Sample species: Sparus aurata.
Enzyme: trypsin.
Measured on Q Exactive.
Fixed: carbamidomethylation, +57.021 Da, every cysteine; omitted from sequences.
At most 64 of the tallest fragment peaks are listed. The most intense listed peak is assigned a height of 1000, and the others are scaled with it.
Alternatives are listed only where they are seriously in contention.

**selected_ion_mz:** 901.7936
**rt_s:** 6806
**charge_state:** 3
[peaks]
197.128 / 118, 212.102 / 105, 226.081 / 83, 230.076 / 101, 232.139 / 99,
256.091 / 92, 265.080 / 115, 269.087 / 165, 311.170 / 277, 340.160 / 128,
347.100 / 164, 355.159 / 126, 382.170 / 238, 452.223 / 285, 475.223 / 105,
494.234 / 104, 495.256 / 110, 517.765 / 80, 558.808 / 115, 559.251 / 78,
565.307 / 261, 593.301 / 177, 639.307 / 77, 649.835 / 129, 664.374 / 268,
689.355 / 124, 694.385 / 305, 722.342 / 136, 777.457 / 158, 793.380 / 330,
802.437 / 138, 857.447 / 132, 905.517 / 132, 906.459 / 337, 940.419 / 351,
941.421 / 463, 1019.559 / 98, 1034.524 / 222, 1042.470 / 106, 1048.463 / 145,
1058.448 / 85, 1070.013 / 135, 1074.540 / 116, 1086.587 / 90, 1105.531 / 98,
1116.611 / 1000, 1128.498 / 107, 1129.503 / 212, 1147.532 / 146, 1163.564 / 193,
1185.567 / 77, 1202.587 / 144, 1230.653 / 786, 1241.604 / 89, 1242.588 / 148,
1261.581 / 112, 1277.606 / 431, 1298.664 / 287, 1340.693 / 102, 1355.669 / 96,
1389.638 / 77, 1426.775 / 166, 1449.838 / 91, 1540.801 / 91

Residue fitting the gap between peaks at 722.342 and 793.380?
Peak-to-peak difference 71.038; matches alanine (A), residue mass 71.037.

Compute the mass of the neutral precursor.
It comes to 2702.359 Da, via (m/z − 1.00728) × 3.

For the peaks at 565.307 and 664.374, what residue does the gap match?
The peaks are 99.067 apart, matching valine (V) with residue mass 99.068.

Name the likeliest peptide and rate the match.
1. NLEHVEALQENPVNPNQIVIGYGR, strong, 90%

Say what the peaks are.
197.128 [PV internal]; 212.102 [NP internal]; 232.139 [y2]; 311.170 [NPV internal]; 340.160 [PNQ internal]; 452.223 [y4]; 494.234 [b4]; 517.765 [b9++]; 558.808 [y10++]; 565.307 [y5]; 593.301 [b5]; 639.307 [b11++]; 664.374 [y6]; 722.342 [b6]; 777.457 [y7]; 793.380 [b7]; 905.517 [y8]; 906.459 [b8]; 1019.559 [y9]; 1034.524 [b9]; 1116.611 [y10]; 1163.564 [b10]; 1230.653 [y11]; 1277.606 [b11]; 1426.775 [y13]
Likely also present: GECVLISTPPFYECK [z=2] - 347.100 [b3]; 559.251 [b5]; 940.419 [y7]; 1128.498 [y9]